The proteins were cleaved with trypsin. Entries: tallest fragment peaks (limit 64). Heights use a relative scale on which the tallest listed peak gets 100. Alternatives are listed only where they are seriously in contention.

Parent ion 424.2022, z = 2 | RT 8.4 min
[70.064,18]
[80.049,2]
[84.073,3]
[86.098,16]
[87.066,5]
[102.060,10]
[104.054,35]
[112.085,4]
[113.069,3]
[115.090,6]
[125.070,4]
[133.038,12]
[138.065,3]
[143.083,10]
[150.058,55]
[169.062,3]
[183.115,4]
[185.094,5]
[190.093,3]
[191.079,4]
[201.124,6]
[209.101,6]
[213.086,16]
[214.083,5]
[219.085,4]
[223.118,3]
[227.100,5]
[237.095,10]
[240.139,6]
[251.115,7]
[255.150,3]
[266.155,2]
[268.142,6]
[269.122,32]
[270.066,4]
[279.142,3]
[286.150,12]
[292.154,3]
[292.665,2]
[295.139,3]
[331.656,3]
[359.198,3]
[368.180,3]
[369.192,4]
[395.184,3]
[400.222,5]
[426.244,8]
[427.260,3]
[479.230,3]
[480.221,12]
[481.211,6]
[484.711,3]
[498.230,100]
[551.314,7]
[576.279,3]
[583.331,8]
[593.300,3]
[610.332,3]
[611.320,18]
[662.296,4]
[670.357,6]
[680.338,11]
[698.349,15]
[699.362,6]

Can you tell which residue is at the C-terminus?
M, that is, methionine.

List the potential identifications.
ERPDLSM
Match probability: 95%

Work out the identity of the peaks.
b4 (498.230); y1 (150.058); M immonium (104.054); b2-NH3 (269.122); P immonium (70.064); b5 (611.320); int(PD) (213.086); L/I immonium (86.098); b6 (698.349); b4-H2O (480.221); b2 (286.150); b6-H2O (680.338); y2 (237.095); b2-H2O (268.142); int(LS) (201.124); b4-NH3 (481.211); b6+i (699.362); a6 (670.357); int(PD-CO) (185.094); R-NH3 immonium (112.085); int(RPD) (369.192); y2-H2O (219.085); int(LS-H2O) (183.115); b5-H2O (593.300)

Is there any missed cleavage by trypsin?
No, none.

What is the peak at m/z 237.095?
m/z 237.095 represents y2, namely the last 2 residues (SM), charge 1+.

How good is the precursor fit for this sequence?
The calculated m/z is 424.2026, so the error is -0.8 ppm.